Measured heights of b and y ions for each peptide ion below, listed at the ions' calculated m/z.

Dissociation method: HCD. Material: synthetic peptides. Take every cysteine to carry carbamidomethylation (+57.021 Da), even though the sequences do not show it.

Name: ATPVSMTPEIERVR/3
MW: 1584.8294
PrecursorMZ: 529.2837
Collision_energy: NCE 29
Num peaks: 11
173.092 64 b2
175.119 34 y1
336.711 11 y5^2
430.288 9 y3
449.759 51 y7^2
500.283 68 y8^2
565.803 67 y9^2
609.319 999 y10^2
658.853 287 y11^2
707.380 595 y12^2
898.510 30 y7

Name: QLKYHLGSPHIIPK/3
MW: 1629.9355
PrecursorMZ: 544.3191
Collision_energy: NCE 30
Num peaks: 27
147.113 198 y1
242.150 33 b2
244.166 999 y2
304.200 26 y5^2
335.687 11 b5^2
352.726 92 y6^2
357.250 69 y3
392.229 23 b6^2
396.242 13 y7^2
424.753 12 y8^2
464.256 40 b8^2
470.334 29 y4
481.295 41 y9^2
533.308 55 b4
549.825 44 y10^2
581.312 168 b10^2
631.356 65 y11^2
637.854 112 b11^2
670.367 33 b5
694.396 50 b12^2
695.404 77 y12^2
704.445 66 y6
751.946 13 y13^2
791.477 13 y7
848.499 136 y8
927.505 9 b8
961.583 37 y9

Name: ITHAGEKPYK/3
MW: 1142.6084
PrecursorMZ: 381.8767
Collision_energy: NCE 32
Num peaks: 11
147.113 424 y1
204.118 98 y3^2
215.139 67 b2
310.176 274 y2
396.716 67 y7^2
407.229 919 y3
465.246 584 y8^2
515.769 310 y9^2
535.324 94 y4
721.388 414 y6
792.425 999 y7

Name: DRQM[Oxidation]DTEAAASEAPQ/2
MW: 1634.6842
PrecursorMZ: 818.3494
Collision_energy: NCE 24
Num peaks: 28
147.076 15 y1
244.129 999 y2
272.135 3 b2
315.166 158 y3
444.209 13 y4
482.195 16 b8^2
517.714 73 b9^2
531.241 44 y5
547.229 8 b4
553.233 118 b10^2
596.749 41 b11^2
602.278 29 y6
661.270 76 b12^2
662.256 13 b5
673.315 11 y7
696.788 118 b13^2
744.352 9 y8
745.315 16 b14^2
763.304 11 b6
873.395 3 y9
892.346 27 b7
963.384 44 b8
1034.421 92 b9
1105.458 138 b10
1192.490 37 b11
1321.532 149 b12
1364.563 23 y13
1392.570 730 b13

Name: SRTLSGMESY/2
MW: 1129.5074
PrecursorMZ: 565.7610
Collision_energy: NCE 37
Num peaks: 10
182.081 999 y1
244.140 63 b2
269.113 492 y2
345.188 61 b3
458.272 67 b4
545.304 84 b5
602.326 540 b6
733.366 503 b7
862.409 607 b8
949.441 122 b9

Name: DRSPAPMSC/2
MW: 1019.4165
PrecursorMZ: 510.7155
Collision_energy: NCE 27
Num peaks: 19
179.048 796 y1
264.132 6 b5^2
266.081 926 y2
272.135 35 b2
312.659 148 b6^2
359.167 44 b3
378.179 29 b7^2
397.121 38 y3
421.695 87 b8^2
453.202 10 y8^2
456.220 13 b4
494.174 495 y4
527.257 999 b5
565.211 15 y5
624.310 38 b6
662.264 15 y6
749.296 11 y7
755.350 774 b7
842.383 447 b8

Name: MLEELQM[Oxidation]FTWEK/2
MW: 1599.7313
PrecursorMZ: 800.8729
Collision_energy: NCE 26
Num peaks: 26
147.113 260 y1
245.132 999 b2
276.155 322 y2
374.174 541 b3
462.235 543 y3
493.226 53 y7^2
503.217 527 b4
549.768 112 y8^2
563.282 415 y4
614.289 47 y9^2
616.301 219 b5
678.811 293 y10^2
710.351 406 y5
735.353 204 y11^2
744.360 118 b6
857.386 612 y6
891.395 124 b7
985.445 949 y7
1038.464 93 b8
1098.529 591 y8
1139.511 107 b9
1227.571 615 y9
1325.590 30 b10
1356.614 724 y10
1454.633 15 b11
1469.698 60 y11

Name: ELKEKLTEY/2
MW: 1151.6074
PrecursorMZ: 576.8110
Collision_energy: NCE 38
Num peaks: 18
182.081 999 y1
243.134 65 b2
311.124 60 y2
371.229 421 b3
412.171 45 y3
421.753 22 b7^2
455.748 76 y7^2
486.274 56 b8^2
500.271 198 b4
512.290 37 y8^2
525.255 29 y4
628.366 70 b5
653.350 196 y5
741.451 60 b6
782.393 180 y6
842.498 78 b7
910.488 242 y7
971.541 21 b8

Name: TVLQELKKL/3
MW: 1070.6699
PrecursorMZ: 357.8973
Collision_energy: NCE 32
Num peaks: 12
132.102 211 y1
201.123 397 b2
251.192 70 y4^2
260.197 999 y2
379.742 238 y6^2
388.292 653 y3
436.284 289 y7^2
485.818 30 y8^2
501.376 266 y4
630.419 505 y5
758.477 431 y6
871.561 61 y7